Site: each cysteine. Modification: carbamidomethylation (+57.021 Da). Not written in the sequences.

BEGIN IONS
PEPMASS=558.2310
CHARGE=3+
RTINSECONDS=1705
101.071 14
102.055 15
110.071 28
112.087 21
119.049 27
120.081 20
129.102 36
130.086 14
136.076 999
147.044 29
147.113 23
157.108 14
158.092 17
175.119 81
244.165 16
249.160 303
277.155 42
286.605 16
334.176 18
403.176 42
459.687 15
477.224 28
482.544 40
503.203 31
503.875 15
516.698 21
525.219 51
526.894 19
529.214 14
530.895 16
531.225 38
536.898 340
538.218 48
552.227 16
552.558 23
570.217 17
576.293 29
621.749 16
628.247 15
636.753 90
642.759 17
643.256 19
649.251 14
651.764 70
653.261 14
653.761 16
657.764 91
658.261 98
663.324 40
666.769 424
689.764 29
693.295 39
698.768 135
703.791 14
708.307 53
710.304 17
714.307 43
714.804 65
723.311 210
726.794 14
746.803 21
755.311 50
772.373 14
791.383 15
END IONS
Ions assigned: Imm-Y = 136.076, y12-64^2 = 666.769, precursor-64^3 = 536.898, a2 = 249.160, y13-64^2 = 723.311, y12^2 = 698.768, y1 = 175.119, y13^2 = 755.311, y3-17 = 403.176, b2 = 277.155, y6 = 663.324, y5 = 576.293, y12-18^2 = 689.764, y4 = 477.224, precursor-17^3 = 552.558, y13-17^2 = 746.803, Imm-R-17 = 112.087, b3 = 334.176, y1-17 = 158.092, precursor-18^3 = 552.227, y13^3 = 503.875, y7 = 791.383, Imm-Q = 101.071, y1-18 = 157.108
Matches:
1. YLGAEYM(ox)QSVGNMR with a calcium ion in place of two protons (+37.947 Da) (unlocalised) - 90%
Measured neutral mass: 1671.671 Da

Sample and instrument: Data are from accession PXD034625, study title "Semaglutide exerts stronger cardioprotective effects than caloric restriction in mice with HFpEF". The sample originates from Mus musculus. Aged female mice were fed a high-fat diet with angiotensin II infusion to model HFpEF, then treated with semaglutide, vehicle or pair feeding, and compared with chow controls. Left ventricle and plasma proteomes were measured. Experimental condition: material: blood plasma. The proteins had been digested by trypsin. The data were collected using HCD fragmentation.